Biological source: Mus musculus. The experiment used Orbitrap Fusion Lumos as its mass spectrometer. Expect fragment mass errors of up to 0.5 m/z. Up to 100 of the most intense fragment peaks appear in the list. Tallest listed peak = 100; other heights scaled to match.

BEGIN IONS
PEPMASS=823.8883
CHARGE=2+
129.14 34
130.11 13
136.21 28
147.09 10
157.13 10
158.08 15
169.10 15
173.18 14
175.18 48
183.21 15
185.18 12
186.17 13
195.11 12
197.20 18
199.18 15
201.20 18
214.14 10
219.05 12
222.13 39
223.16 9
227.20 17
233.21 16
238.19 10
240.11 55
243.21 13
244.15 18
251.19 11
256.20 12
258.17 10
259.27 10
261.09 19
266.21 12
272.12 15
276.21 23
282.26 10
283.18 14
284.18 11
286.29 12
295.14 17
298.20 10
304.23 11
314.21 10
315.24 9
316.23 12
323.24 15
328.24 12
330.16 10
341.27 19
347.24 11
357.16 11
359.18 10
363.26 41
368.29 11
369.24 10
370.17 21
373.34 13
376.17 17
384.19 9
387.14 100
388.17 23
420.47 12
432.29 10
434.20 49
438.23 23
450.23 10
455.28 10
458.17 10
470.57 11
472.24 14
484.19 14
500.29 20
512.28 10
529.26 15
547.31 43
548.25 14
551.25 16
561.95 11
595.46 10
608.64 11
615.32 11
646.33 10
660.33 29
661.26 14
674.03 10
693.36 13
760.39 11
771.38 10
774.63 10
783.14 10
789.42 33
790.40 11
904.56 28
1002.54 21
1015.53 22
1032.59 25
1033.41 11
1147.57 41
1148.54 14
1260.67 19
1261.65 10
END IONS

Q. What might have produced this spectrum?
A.
#1 [Gln->pyro-Glu]-QQM[Oxidation]LDQDELLASTR [almost certain, 99%]

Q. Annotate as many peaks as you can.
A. 175.18 [y1+], 276.21 [y2+], 363.26 [y3+], 434.20 [y4+], 547.31 [y5+], 660.33 [y6+], 789.42 [y7+], 904.56 [y8+], 1032.59 [y9+], 1147.57 [y10+], 1260.67 [y11+], 240.11 [b2+], 387.14 [b3+], 500.29 [b4+], 615.32 [b5+], 157.13 [y1-H2O+], 158.08 [y1-NH3+], 258.17 [y2-H2O+], 1015.53 [y9-NH3+], 222.13 [b2-H2O+], 370.17 [b3-NH3+], 359.18 [a3+], 472.24 [a4+], 388.17 [b3+ 13C], 548.25 [y5+ 13C], 661.26 [y6+ 13C], 790.40 [y7+ 13C], 1033.41 [y9+ 13C], 1148.54 [y10+ 13C], 1261.65 [y11+ 13C]